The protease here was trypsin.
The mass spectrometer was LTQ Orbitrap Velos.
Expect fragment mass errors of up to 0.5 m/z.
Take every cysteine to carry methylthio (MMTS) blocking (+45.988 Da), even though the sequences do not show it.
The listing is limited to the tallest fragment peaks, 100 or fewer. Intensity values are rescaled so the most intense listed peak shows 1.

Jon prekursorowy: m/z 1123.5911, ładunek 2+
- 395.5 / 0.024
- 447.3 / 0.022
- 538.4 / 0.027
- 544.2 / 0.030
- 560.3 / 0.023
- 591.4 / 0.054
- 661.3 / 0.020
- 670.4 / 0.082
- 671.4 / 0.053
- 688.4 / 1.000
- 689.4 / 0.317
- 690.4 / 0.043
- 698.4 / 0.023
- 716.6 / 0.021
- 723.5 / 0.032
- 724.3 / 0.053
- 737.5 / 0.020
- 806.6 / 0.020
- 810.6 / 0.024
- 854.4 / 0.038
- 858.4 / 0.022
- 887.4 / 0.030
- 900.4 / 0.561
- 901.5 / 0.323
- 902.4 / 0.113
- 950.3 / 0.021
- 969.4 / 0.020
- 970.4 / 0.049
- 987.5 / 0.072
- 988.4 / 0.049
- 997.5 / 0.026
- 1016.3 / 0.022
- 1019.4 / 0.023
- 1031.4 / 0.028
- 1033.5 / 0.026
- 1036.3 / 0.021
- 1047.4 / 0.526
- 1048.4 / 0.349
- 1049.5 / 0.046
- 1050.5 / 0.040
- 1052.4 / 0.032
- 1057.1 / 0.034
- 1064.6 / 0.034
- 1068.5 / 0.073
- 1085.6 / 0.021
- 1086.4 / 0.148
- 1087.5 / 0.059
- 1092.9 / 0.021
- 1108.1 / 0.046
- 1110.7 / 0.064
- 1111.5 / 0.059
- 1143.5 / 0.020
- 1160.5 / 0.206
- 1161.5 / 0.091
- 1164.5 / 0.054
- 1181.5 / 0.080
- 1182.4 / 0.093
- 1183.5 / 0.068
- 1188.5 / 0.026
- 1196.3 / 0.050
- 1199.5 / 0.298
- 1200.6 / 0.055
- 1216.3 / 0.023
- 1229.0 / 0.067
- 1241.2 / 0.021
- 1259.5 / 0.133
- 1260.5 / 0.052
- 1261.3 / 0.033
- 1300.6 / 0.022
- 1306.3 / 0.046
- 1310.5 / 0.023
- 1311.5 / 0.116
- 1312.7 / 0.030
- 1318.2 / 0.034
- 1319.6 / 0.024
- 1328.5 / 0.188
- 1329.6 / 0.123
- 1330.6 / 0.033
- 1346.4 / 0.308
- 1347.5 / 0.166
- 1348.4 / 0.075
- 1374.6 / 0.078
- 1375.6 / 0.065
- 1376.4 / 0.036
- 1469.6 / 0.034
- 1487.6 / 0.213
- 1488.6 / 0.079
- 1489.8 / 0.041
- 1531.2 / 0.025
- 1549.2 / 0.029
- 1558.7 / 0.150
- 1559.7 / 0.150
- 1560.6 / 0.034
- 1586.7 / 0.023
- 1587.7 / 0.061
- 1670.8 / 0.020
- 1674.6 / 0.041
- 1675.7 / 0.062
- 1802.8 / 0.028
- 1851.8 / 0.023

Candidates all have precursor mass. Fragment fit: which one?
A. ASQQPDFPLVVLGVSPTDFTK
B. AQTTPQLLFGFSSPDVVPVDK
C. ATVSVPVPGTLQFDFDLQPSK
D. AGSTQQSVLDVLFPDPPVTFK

D. For the b and y ions, the match counts are 7 for A, 2 for B, 3 for C and 17 for D.

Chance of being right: 99%
Assigned peaks: 591.4 is y5; 688.4 is y6; 900.4 is y8; 1047.4 is y9; 1160.5 is y10; 1259.5 is y11; 1374.6 is y12; 1487.6 is y13; 1586.7 is y14; 987.5 is b10; 1086.4 is b11; 1199.5 is b12; 1346.4 is b13; 1558.7 is b15; 1851.8 is b18; 670.4 is y6-H2O; 1143.5 is y10-NH3; 1469.6 is y13-H2O; 854.4 is b9-H2O; 969.4 is b10-H2O; 1181.5 is b12-H2O; 1182.4 is b12-NH3; 1328.5 is b13-H2O; 689.4 is y6 M+1; 901.5 is y8 M+1; 988.4 is b10 M+1; 1048.4 is y9 M+1; 1087.5 is b11 M+1; 1161.5 is y10 M+1; 1183.5 is b12-NH3 M+1; 1200.6 is b12 M+1; 1260.5 is y11 M+1; 1347.5 is b13 M+1; 1375.6 is y12 M+1; 1488.6 is y13 M+1; 1559.7 is b15 M+1